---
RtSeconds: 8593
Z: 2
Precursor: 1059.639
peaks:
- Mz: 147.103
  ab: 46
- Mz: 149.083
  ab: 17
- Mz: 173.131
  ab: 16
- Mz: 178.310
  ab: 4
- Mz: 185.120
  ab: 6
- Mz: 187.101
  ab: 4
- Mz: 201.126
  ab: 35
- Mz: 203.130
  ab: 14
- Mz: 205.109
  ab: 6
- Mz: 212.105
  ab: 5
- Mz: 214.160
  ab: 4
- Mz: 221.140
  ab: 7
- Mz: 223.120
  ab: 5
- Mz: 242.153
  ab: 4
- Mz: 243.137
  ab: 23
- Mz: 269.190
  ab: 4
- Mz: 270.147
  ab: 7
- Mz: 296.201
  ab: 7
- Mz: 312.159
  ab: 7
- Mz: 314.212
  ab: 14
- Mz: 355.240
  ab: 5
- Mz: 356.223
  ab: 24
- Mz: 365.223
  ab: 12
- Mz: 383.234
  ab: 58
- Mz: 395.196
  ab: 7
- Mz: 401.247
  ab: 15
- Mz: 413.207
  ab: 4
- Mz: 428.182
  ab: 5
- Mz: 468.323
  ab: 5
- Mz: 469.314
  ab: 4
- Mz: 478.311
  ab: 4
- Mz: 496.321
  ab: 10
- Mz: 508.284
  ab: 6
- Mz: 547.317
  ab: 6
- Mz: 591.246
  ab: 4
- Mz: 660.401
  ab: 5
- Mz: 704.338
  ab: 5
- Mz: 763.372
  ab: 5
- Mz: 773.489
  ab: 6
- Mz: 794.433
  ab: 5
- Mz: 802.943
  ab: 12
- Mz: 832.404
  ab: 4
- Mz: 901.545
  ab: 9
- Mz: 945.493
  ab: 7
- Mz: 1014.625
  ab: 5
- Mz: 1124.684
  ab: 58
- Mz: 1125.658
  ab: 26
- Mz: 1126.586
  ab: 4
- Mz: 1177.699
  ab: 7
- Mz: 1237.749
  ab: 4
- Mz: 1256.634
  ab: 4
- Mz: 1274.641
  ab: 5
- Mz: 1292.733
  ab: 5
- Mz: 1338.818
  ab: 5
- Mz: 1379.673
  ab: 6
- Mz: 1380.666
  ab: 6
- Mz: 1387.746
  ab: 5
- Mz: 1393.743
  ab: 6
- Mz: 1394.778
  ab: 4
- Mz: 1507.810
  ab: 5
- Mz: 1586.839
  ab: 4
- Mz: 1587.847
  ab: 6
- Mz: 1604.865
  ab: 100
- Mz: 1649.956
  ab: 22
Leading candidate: LELIPDVTIPPSIAQLTGLK (probable)
Modifications: none | Formula: C98H168N22O29 | Calculated monoisotopic mass: 2117.2348 Da | Intensity explained: 22% | Source protein: Volume-regulated anion channel subunit LRRC8A (LRRC8A, Q8IWT6) | Neutral mass: 2117.263 Da | Order not shown by the fragments: L1-E2, P5-V7, T8-I9, P10-K20
Labelled peaks:
  1124.68 y11
  1338.82 y13
  1649.96 y16
  243.14 b2
  356.22 b3
  469.31 b4
  401.25 y4-NH3
  312.16 internal-PDV
  413.21 internal-PDVT
Likely interfering peptide: SLLSIPNTDYIQLLSEIAK, charge 2, m/z 1059.61; its peaks: b2 201.13, b3 314.21, y5 547.32, y6 660.40, y7 773.49, y8 901.55, y10 1177.70, y11 1292.73, y13 1507.81, y14 1604.87

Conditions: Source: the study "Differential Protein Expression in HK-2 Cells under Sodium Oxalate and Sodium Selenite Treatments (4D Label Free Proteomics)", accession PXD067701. Taxon: Homo sapiens. Recorded for this sample: strain: HK-2; material: cells; treatment: sodium oxalate. The digestion used trypsin. Instrument = Q Exactive; fragmentation = HCD.